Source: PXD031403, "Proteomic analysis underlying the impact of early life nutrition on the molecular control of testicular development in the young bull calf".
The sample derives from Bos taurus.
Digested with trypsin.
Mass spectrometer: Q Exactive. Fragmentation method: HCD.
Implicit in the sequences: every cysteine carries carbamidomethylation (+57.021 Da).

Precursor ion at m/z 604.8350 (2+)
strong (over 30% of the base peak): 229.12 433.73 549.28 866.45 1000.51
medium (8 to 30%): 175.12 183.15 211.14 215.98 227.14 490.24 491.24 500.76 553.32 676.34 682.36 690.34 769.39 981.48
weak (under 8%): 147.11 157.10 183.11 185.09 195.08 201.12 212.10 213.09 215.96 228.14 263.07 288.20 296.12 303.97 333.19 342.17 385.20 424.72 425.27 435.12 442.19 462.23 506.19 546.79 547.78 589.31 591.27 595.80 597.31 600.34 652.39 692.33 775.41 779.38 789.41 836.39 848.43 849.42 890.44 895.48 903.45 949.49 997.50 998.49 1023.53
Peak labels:
- 147.11: y1
- 228.14: b2
- 836.39: b7
- 949.49: b8
- 546.79: y9-NH3++
- 296.12: b5-NH3++
Peptide: VQNHEIDLIK (prob. 0.90)
Theoretical neutral mass: 1207.6561 Da | Mass error: -0.5 ppm | Share of listed intensity explained: 3% | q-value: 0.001 | Stretches of unproven order: V1-Q2, N3-D7
Likely co-fragmented peptide: LPPNVVEESAR (2+, m/z 605.83): y1 175.12, b2 211.14, y3 333.19, y4 462.23, y5 591.27, y6 690.34, y7 789.41, y8 903.45, y9 1000.51